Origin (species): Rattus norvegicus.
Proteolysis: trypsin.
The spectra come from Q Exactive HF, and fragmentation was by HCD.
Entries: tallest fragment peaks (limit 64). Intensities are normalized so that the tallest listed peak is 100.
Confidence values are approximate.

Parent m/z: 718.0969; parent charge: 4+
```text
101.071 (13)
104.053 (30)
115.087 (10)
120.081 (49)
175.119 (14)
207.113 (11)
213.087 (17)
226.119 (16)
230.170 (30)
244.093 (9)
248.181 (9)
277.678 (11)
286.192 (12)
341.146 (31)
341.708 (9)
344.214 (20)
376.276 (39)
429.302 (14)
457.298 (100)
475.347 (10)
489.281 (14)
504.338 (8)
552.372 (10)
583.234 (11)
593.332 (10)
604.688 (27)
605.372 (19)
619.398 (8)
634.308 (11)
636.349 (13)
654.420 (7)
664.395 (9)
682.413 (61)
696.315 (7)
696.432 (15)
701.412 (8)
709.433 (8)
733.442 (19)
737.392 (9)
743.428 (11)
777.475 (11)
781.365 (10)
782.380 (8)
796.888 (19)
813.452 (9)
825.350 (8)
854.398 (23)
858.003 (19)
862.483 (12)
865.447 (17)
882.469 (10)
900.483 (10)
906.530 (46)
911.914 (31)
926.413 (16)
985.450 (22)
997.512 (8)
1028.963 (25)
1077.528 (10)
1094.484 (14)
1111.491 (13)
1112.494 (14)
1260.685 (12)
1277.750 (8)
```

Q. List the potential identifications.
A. (tmt)-NIPQMSFDDTEREPDQTFSLNR
Assignment confidence: high
Close rivals: none

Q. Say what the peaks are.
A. 457.298 [b2]; 682.413 [b4]; 120.081 [imm(F)]; 911.914 [y15^2]; 341.146 [PDQ internal]; 104.053 [imm(M)]; 230.170 [intact tag]; 1028.963 [y17^2]; 854.398 [y14^2]; 985.450 [y16^2]; 344.214 [b1]; 796.888 [y13^2]; 865.447 [y7]; 213.087 [PD internal]; 226.119 [PQ internal]; 175.119 [y1]; 1094.484 [y18^2]; 429.302 [a2]; 489.281 [y4]; 636.349 [y5]; 101.071 [imm(Q)]; 882.469 [b6-H2O]; 1077.528 [y9]; 900.483 [b6]; 664.395 [b4-H2O]; 244.093 [DQ internal]; 813.452 [b5]; 737.392 [y6]

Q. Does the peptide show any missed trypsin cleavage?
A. Total missed: 1 (after R12).

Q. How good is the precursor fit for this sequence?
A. Using the theoretical m/z of 718.0961, one obtains an error of +1.2 ppm.